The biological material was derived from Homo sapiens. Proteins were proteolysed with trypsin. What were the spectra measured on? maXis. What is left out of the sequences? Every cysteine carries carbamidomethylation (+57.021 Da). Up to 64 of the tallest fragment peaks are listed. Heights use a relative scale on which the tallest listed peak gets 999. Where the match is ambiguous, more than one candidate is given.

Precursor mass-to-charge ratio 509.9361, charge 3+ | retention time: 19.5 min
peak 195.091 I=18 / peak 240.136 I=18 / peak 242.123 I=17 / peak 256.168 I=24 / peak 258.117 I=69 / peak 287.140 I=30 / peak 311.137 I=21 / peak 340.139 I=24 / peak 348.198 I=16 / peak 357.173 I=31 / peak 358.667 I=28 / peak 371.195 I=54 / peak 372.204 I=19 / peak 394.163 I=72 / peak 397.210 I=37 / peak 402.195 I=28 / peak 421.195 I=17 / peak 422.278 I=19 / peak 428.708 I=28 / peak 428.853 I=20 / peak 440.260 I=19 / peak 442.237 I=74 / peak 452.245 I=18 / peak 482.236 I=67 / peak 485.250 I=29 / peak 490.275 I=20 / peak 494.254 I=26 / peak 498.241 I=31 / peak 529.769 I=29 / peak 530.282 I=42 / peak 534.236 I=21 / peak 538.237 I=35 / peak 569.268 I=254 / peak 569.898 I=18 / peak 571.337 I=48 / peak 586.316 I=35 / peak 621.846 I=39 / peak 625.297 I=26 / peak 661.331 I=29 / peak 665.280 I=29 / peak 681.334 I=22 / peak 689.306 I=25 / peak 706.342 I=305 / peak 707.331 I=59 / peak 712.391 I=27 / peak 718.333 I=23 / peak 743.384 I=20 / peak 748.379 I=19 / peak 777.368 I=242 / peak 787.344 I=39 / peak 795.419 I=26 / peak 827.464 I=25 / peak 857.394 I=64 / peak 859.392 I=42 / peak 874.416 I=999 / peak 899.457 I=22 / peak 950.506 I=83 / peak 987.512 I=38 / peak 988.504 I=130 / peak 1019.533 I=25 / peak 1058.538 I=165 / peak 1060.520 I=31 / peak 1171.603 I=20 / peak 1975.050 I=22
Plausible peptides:
* DLGALRQEPGSQTR [toss-up]
What each peak is: 357.173: b4; 442.237: b8 2+; 452.245: b5-H2O; 529.769: y9 2+; 586.316: y10 2+; 1019.533: b10-H2O; 1058.538: y9; 1171.603: y10